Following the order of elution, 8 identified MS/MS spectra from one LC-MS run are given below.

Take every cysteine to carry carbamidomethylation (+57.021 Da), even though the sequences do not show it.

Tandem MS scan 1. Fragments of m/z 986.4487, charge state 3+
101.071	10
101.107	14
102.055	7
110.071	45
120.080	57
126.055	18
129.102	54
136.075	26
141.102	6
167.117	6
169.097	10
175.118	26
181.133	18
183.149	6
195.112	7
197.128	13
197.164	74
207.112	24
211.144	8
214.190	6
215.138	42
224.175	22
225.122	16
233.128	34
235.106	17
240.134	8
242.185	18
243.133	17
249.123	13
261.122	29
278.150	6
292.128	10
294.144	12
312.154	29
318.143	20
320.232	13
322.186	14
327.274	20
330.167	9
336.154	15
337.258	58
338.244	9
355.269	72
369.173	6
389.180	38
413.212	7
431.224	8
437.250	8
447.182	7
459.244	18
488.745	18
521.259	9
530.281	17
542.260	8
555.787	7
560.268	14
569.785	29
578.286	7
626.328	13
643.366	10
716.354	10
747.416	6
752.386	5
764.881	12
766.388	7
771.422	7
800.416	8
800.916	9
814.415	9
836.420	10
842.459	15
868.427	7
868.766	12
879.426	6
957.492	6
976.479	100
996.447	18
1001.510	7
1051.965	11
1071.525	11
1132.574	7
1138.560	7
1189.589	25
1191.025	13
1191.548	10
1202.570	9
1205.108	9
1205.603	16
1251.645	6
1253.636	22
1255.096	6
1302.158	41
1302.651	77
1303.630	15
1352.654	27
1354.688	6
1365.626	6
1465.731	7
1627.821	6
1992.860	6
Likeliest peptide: ELSFTPYQPAAEEEYMNDAQLAHFR
Confidence in the match: confident
PTMs: none
Precursor error: -3.2 ppm
Bond coverage: 15 of 24
Ions assigned: 101.071 [imm Q]; 102.055 [a1]; 110.071 [imm H]; 120.080 [imm F]; 136.075 [imm Y]; 175.118 [y1]; 215.138 [a2]; 225.122 [b2-H2O]; 240.134 [internal PAA]; 243.133 [b2]; 312.154 [b3-H2O]; 318.143 [internal SFT-H2O]; 322.186 [y2]; 330.167 [b3]; 336.154 [internal SFT]; 369.173 [internal PAAE]; 389.180 [internal PYQ]; 459.244 [y3]; 530.281 [y4]; 560.268 [b5-H2O]; 578.286 [b5]; 643.366 [y5]; 771.422 [y6]; 842.459 [y7]; 957.492 [y8]; 996.447 [y17^2+]; 1051.965 [y18-NH3^2+]; 1071.525 [y9]; 1202.570 [y10]; 1365.626 [y11]

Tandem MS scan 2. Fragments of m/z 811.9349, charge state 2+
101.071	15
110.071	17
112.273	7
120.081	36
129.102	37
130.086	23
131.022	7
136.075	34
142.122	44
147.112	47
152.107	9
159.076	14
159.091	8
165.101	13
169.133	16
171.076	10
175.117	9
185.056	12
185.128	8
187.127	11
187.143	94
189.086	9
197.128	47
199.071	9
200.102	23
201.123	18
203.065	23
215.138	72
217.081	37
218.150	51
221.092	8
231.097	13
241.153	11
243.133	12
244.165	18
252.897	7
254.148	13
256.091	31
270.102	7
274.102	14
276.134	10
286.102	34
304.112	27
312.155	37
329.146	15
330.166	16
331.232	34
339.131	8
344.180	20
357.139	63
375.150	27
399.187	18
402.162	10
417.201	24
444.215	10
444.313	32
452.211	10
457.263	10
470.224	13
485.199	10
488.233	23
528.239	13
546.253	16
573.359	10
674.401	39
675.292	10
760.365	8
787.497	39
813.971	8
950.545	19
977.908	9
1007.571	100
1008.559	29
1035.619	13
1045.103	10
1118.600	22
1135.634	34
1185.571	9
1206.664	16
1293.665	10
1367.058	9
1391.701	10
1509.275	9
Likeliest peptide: ITDSAQGYLTELLAK
Confidence in the match: confident
PTMs: none
Precursor error: -0.6 ppm
Bond coverage: 13 of 14
Ions assigned: 101.071 [imm Q]; 129.102 [y1-H2O]; 130.086 [y1-NH3]; 136.075 [imm Y]; 147.112 [y1]; 159.076 [internal SA]; 185.056 [internal DS-H2O]; 185.128 [internal LA]; 187.143 [a2]; 189.086 [internal TD-CO]; 197.128 [b2-H2O]; 199.071 [internal TD-H2O]; 200.102 [internal AQ]; 201.123 [y2-NH3]; 203.065 [internal DS]; 215.138 [b2]; 217.081 [internal TD]; 218.150 [y2]; 221.092 [internal GY]; 231.097 [internal TE]; 243.133 [internal EL]; 256.091 [internal DSA-H2O]; 274.102 [internal DSA]; 286.102 [internal TDS-H2O]; 304.112 [internal TDS]; 312.155 [b3-H2O]; 330.166 [b3]; 331.232 [y3]; 344.180 [internal LTE]; 375.150 [internal TDSA]; 399.187 [b4-H2O]; 402.162 [internal DSAQ]; 417.201 [b4]; 444.313 [y4]; 457.263 [internal LTEL]; 470.224 [b5-H2O]; 488.233 [b5]; 573.359 [y5]; 674.401 [y6]; 787.497 [y7]; 950.545 [y8]; 1007.571 [y9]; 1118.600 [y10-NH3]; 1135.634 [y10]; 1206.664 [y11]; 1391.701 [y13-NH3]

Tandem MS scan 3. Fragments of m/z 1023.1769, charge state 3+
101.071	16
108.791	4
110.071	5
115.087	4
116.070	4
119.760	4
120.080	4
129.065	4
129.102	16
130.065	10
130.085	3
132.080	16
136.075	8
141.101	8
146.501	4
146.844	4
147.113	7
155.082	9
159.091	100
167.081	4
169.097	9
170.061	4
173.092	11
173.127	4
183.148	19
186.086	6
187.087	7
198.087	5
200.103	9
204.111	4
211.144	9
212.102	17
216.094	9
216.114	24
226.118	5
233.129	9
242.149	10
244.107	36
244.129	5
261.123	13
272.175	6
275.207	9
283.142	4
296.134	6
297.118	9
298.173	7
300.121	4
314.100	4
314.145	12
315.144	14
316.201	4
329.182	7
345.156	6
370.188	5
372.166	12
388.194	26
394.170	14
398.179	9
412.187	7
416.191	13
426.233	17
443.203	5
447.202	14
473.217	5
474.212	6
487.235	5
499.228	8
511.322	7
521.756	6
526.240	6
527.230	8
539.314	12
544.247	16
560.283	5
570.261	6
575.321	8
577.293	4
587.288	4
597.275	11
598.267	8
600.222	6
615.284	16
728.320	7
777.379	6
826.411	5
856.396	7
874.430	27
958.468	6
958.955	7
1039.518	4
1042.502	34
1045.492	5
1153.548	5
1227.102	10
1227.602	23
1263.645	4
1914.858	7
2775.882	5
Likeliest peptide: ATGWQAPISQLPYWIQGQPAPSDANDKK
Confidence in the match: fairly confident
PTMs: none
Precursor error: -3.6 ppm
Bond coverage: 11 of 27
Ions assigned: 101.071 [imm Q]; 129.102 [y1-H2O]; 130.085 [y1-NH3]; 136.075 [imm Y]; 147.113 [y1]; 155.082 [b2-H2O]; 159.091 [imm W]; 173.092 [b2]; 212.102 [b3-H2O]; 244.129 [y4-NH3^2+]; 275.207 [y2]; 283.142 [internal GQP]; 298.173 [internal PIS]; 314.145 [internal QGQ]; 329.182 [internal ISQ]; 345.156 [internal TGW]; 372.166 [internal GWQ]; 388.194 [a4]; 398.179 [b4-H2O]; 416.191 [b4]; 426.233 [internal PISQ]; 443.203 [internal GWQA]; 447.202 [internal PYW]; 521.756 [y10^2+]; 526.240 [b5-H2O]; 527.230 [b5-NH3]; 539.314 [internal PISQL]; 544.247 [b5]; 560.283 [internal LPYW]; 575.321 [y5]; 587.288 [a6]; 597.275 [b6-H2O]; 598.267 [b6-NH3]; 600.222 [internal PSDAND]; 615.284 [b6]; 777.379 [y7]; 874.430 [y8]; 1042.502 [y10]; 1153.548 [y11-NH3]; 1227.102 [y22^2+]; 1227.602 [y12]

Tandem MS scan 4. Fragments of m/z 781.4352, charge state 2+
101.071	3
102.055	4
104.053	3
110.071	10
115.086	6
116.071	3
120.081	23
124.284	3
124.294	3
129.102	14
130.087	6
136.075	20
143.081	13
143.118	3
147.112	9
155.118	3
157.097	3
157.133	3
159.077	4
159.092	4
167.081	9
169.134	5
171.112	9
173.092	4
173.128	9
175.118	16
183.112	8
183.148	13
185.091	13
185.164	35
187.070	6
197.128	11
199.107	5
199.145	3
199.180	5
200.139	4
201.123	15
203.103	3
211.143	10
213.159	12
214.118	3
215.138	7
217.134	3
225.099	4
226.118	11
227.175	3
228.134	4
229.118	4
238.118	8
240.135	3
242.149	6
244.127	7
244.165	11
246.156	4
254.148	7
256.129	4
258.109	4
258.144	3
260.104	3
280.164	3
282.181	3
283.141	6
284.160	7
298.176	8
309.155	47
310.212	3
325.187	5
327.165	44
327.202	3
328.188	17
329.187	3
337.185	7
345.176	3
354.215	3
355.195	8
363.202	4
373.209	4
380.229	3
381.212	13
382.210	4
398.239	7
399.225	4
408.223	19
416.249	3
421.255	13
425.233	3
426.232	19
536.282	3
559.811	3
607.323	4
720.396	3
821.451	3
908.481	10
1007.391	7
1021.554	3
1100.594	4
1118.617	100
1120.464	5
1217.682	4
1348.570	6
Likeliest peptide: AATTVPLSTIADVFR
Confidence in the match: confident
PTMs: none
Precursor error: +3.0 ppm
Bond coverage: 12 of 14
Ions assigned: 115.086 [a2]; 120.081 [imm F]; 143.081 [b2]; 175.118 [y1]; 226.118 [b3-H2O]; 244.127 [b3]; 280.164 [internal TVP-H2O]; 298.176 [internal TVP]; 310.212 [internal VPL]; 327.165 [b4-H2O]; 345.176 [b4]; 373.209 [internal ATTV]; 399.225 [internal TTVP]; 421.255 [y3]; 426.232 [b5-H2O]; 536.282 [y4]; 559.811 [y10^2+]; 607.323 [y5]; 720.396 [y6]; 821.451 [y7]; 908.481 [y8]; 1021.554 [y9]; 1100.594 [y10-H2O]; 1118.617 [y10]; 1217.682 [y11]

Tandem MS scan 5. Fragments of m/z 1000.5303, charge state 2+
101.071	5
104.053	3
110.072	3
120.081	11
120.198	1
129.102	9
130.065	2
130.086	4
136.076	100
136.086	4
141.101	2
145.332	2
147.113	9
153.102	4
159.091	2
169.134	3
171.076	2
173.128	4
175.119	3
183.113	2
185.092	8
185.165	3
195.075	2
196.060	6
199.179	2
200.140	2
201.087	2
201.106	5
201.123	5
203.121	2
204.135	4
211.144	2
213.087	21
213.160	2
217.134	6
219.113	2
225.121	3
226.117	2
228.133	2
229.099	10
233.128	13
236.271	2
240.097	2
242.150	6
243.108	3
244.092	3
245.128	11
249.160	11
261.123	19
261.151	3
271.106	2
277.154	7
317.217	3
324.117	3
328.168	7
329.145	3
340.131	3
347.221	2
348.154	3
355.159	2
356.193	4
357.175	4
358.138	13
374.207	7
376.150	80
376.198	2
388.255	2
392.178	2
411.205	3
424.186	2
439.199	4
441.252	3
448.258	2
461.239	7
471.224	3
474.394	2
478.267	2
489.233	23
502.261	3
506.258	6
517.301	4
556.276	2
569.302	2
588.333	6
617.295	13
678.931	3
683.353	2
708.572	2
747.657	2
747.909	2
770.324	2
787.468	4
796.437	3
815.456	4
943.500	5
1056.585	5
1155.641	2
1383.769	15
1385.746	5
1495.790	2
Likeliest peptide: DPYLQPMVIQNIAEQIK
Confidence in the match: confident
PTMs: none
Precursor error: +0.6 ppm
Bond coverage: 9 of 16
Ions assigned: 101.071 [imm Q]; 104.053 [imm M]; 129.102 [y1-H2O]; 130.086 [y1-NH3]; 136.076 [imm Y]; 147.113 [y1]; 185.092 [a2]; 185.165 [internal VI-CO]; 195.075 [b2-H2O]; 200.140 [internal NI-CO]; 201.087 [internal AE]; 201.106 [internal PM-CO]; 213.087 [b2]; 213.160 [internal VI]; 226.117 [internal QP]; 228.133 [internal NI]; 229.099 [internal PM]; 233.128 [internal PY-CO]; 242.150 [internal LQ]; 243.108 [internal QN]; 249.160 [internal YL-CO]; 261.123 [internal PY]; 277.154 [internal YL]; 328.168 [internal PMV]; 329.145 [internal AEQ]; 348.154 [a3]; 356.193 [internal IQN]; 358.138 [b3-H2O]; 374.207 [internal PYL]; 376.150 [b3]; 388.255 [y3]; 441.252 [internal PMVI]; 461.239 [a4]; 471.224 [b4-H2O]; 489.233 [b4]; 517.301 [y4]; 588.333 [y5]; 617.295 [b5]; 683.353 [internal PMVIQN]; 747.909 [y13-NH3^2+]; 815.456 [y7]; 1383.769 [y12]

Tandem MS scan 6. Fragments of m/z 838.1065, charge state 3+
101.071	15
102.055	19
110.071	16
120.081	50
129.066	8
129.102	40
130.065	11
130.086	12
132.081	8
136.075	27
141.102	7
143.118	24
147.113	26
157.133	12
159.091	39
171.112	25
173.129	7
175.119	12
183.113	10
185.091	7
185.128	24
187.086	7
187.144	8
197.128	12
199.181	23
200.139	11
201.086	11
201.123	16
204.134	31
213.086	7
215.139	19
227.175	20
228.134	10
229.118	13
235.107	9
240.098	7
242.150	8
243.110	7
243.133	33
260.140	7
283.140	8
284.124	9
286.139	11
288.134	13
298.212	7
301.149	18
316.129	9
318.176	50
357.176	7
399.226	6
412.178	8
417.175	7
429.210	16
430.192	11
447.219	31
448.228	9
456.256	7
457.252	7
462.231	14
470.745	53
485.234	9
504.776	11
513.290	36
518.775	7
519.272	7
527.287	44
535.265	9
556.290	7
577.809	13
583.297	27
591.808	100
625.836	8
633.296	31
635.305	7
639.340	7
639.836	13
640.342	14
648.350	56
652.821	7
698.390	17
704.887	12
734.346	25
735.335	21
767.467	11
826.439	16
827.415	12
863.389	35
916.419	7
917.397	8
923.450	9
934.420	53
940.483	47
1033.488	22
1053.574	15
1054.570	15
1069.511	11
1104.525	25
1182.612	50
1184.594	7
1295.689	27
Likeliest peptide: IADRLEQNIELLAVAETWENGK
Confidence in the match: confident
PTMs: none
Precursor error: +0.3 ppm
Bond coverage: 17 of 21
Ions assigned: 101.071 [imm Q]; 102.055 [imm E]; 129.102 [y1-H2O]; 130.086 [y1-NH3]; 143.118 [internal AV-CO]; 147.113 [y1]; 157.133 [a2]; 159.091 [imm W]; 171.112 [internal AV]; 185.128 [b2]; 199.181 [internal LL-CO]; 200.139 [internal NI-CO]; 201.086 [internal AE]; 204.134 [y2]; 215.139 [internal LE-CO]; 227.175 [internal LL]; 228.134 [internal NI]; 242.150 [internal AVA]; 243.110 [internal QN]; 243.133 [internal LE]; 260.140 [internal TW-CO]; 288.134 [internal TW]; 298.212 [internal LLA]; 301.149 [y3-NH3]; 316.129 [internal WE]; 318.176 [y3]; 357.176 [internal NIE]; 417.175 [internal ETW]; 429.210 [y4-H2O]; 430.192 [y4-NH3]; 447.219 [y4]; 456.256 [b4]; 462.231 [b8-NH3^2+]; 470.745 [b8^2+]; 485.234 [internal LEQN]; 518.775 [b9-NH3^2+]; 519.272 [b9-NH3^2+ iso1]; 527.287 [b9^2+]; 583.297 [b10-NH3^2+]; 591.808 [b10^2+]; 633.296 [y5]; 639.340 [b11-H2O^2+]; 639.836 [b11-NH3^2+]; 640.342 [b11-NH3^2+ iso1]; 648.350 [b11^2+]; 704.887 [b12^2+]; 734.346 [y6]; 826.439 [b7]; 863.389 [y7]; 916.419 [y8-H2O]; 917.397 [y8-NH3]; 923.450 [b8-NH3]; 934.420 [y8]; 940.483 [b8]; 1033.488 [y9]; 1053.574 [b9]; 1054.570 [b9 iso1]; 1104.525 [y10]; 1182.612 [b10]; 1295.689 [b11]

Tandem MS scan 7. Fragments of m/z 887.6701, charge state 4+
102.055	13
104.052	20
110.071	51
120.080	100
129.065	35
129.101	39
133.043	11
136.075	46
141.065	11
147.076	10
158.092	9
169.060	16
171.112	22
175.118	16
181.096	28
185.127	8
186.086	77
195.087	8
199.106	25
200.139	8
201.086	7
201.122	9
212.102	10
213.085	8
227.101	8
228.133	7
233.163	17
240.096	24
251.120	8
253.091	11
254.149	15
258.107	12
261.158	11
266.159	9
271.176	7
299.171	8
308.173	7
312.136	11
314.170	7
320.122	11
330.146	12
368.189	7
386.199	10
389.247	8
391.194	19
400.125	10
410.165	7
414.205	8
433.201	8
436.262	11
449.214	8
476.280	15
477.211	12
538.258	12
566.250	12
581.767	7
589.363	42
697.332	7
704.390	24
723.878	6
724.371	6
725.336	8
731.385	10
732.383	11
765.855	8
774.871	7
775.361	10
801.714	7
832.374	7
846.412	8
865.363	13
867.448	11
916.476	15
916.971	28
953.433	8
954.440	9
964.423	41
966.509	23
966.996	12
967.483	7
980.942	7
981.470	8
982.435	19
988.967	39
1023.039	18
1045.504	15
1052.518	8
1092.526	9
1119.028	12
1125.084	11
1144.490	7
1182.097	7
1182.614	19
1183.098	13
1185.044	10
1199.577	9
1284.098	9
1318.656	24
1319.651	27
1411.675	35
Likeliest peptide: EQCTGLHGVPTMFIAELDHPDFANYDLSTLR
Confidence in the match: confident
PTMs: only the fixed ones
Precursor error: -1.0 ppm
Bond coverage: 17 of 30
Ions assigned: 102.055 [a1]; 104.052 [imm M]; 110.071 [imm H]; 120.080 [imm F]; 133.043 [imm C(cam)]; 136.075 [imm Y]; 158.092 [y1-NH3]; 171.112 [internal GL]; 175.118 [y1]; 181.096 [internal PT-H2O]; 185.127 [internal IA]; 186.086 [internal AN]; 195.087 [internal HG]; 199.106 [internal PT]; 201.086 [internal AE]; 201.122 [internal LS]; 213.085 [internal PD]; 233.163 [internal FI-CO]; 240.096 [b2-H2O]; 253.091 [internal DH]; 254.149 [internal GVP]; 258.107 [b2]; 261.158 [internal FI]; 271.176 [y2-NH3]; 312.136 [internal PTM-H2O]; 314.170 [internal IAE]; 330.146 [internal PTM]; 389.247 [y3]; 400.125 [b3-H2O]; 476.280 [y4]; 477.211 [internal PTMF]; 581.767 [b11-H2O^2+]; 589.363 [y5]; 697.332 [y18^3+]; 704.390 [y6]; 765.855 [y13-H2O^2+]; 774.871 [y13^2+]; 832.374 [y14^2+]; 865.363 [b8-H2O]; 867.448 [y7]; 953.433 [y16^2+]; 954.440 [a9]; 964.423 [b9-H2O]; 982.435 [b9]; 988.967 [y17^2+]; 1045.504 [y18^2+]; 1052.518 [y9]; 1119.028 [y19^2+]; 1284.098 [b23^2+]; 1411.675 [y12]

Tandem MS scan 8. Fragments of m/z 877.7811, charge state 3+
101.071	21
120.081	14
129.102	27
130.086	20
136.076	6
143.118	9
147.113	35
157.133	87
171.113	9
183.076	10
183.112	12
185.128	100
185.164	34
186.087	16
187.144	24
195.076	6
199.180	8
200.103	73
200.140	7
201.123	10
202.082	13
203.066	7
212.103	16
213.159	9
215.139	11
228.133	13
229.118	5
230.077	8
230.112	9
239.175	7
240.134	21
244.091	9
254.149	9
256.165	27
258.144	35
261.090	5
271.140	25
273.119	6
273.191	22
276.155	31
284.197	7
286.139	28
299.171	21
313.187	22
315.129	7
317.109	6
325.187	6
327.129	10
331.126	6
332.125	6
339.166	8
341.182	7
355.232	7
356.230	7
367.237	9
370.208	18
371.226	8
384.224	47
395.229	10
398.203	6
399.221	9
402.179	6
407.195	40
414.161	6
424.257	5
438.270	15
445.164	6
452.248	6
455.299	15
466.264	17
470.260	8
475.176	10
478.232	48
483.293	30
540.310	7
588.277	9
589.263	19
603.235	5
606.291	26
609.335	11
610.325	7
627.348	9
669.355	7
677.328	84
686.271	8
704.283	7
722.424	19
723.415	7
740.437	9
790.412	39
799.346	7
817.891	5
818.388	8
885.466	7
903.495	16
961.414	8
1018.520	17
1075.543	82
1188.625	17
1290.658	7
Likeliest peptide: AIAQVGSISANSDQTIGDLIAQAMEK
Confidence in the match: confident
PTMs: none
Precursor error: -0.3 ppm
Bond coverage: 17 of 25
Ions assigned: 101.071 [imm Q]; 129.102 [y1-H2O]; 130.086 [y1-NH3]; 143.118 [internal IG-CO]; 147.113 [y1]; 157.133 [a2]; 171.113 [internal IG]; 183.112 [internal SI-H2O]; 185.128 [b2]; 186.087 [internal AN]; 187.144 [internal TI-CO]; 200.103 [internal AQ]; 200.140 [internal QV-CO]; 201.123 [internal SI]; 202.082 [internal NS]; 203.066 [internal SD]; 212.103 [internal QT-H2O]; 215.139 [internal TI]; 228.133 [internal QV]; 229.118 [internal DL]; 230.112 [internal QT]; 244.091 [internal DQ]; 256.165 [b3]; 258.144 [y2-H2O]; 261.090 [internal ME]; 271.140 [internal AQA]; 273.119 [internal SAN]; 276.155 [y2]; 286.139 [internal IGD]; 299.171 [internal AQV]; 313.187 [internal IAQ]; 317.109 [internal NSD]; 331.126 [internal SDQ]; 332.125 [internal AME]; 339.166 [y6^2+]; 356.230 [a4]; 384.224 [b4]; 399.221 [internal IGDL]; 402.179 [internal AQAM]; 407.195 [y3]; 445.164 [internal NSDQ]; 452.248 [y8^2+]; 455.299 [a5]; 466.264 [b5-NH3]; 478.232 [y4]; 483.293 [b5]; 540.310 [b6]; 588.277 [y5-H2O]; 589.263 [y5-NH3]; 606.291 [y5]; 609.335 [b7-H2O]; 627.348 [b7]; 677.328 [y6]; 722.424 [b8-H2O]; 790.412 [y7]; 903.495 [y8]; 1018.520 [y9]; 1075.543 [y10]; 1188.625 [y11]

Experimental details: Digestion enzyme: trypsin. Fragment spectra were generated by HCD and measured on Q Exactive.